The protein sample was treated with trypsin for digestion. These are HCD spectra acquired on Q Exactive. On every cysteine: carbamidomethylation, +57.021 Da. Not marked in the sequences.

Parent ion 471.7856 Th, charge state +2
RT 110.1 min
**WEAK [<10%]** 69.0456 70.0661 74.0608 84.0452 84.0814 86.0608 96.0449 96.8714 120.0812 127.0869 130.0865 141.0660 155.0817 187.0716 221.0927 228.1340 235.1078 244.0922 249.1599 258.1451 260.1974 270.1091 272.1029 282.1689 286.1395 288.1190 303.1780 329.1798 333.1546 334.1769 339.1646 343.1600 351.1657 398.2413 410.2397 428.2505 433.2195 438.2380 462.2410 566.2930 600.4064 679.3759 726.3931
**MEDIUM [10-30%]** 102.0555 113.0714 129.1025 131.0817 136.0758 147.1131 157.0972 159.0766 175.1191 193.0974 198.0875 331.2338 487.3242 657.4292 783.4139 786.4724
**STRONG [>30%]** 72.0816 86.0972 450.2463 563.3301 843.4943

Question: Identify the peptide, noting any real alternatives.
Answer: VGEGLGVAIK
Match confidence: high

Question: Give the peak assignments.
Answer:
72.0816 → V immonium
86.0972 → L/I immonium
843.4943 → y9
157.0972 → b2
657.4292 → y7
487.3242 → y5
331.2338 → y3
102.0555 → E immonium
147.1131 → y1
786.4724 → y8
129.1025 → a2
187.0716 → internal-GE
130.0865 → y1-NH3
286.1395 → b3
260.1974 → y2
600.4064 → y6
438.2380 → b5-H2O
244.0922 → internal-GEG
84.0814 → K-NH3 immonium
84.0452 → E-H2O immonium
228.1340 → internal-GLG
258.1451 → a3
343.1600 → b4
Likely also present: GTGYLFQR [z=2] - b2 159.0766, y1 175.1191, y2 303.1780, y3 450.2463, y4 563.3301, y5 726.3931, y6 783.4139